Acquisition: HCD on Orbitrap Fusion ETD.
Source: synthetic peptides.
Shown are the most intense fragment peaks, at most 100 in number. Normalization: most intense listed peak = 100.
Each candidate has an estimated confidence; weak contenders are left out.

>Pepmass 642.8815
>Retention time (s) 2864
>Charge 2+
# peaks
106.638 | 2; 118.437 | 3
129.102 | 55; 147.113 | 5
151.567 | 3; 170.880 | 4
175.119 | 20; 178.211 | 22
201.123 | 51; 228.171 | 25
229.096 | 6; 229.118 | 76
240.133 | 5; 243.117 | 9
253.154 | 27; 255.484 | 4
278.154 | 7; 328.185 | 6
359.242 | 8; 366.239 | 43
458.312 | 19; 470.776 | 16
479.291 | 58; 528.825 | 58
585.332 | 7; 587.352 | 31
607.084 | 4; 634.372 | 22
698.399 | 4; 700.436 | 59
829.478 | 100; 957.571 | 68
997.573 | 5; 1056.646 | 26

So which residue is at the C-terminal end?
The residue is arginine (R).

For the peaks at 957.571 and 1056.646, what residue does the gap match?
A difference of 99.075 is observed; it matches valine (V), residue mass 99.068.

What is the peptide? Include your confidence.
DIVKELEVAIR [firm, 99%]

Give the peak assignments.
175.119 (y1 +R), 359.242 (y3 +AI), 458.312 (y4 +V), 587.352 (y5 +E), 700.436 (y6 +L), 829.478 (y7 +E), 957.571 (y8 +K), 479.291 (y8²⁺), 1056.646 (y9 +V), 528.825 (y9²⁺), 229.118 (b2 +DI), 328.185 (b3 +V), 585.332 (b5 +KE), 698.399 (b6 +L), 997.573 (b9 +EVA), 470.776 (y8-NH3²⁺), 201.123 (a2), 634.372 (precursor-NH3²⁺), 228.171 (internal-VK)

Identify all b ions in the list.
b2, b3, b5, b6 and b9.

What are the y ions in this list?
y1, y3, y4, y5, y6, y7, y8 and y9.

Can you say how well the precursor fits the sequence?
m/z (calc) = 642.8797; error = +2.8 ppm.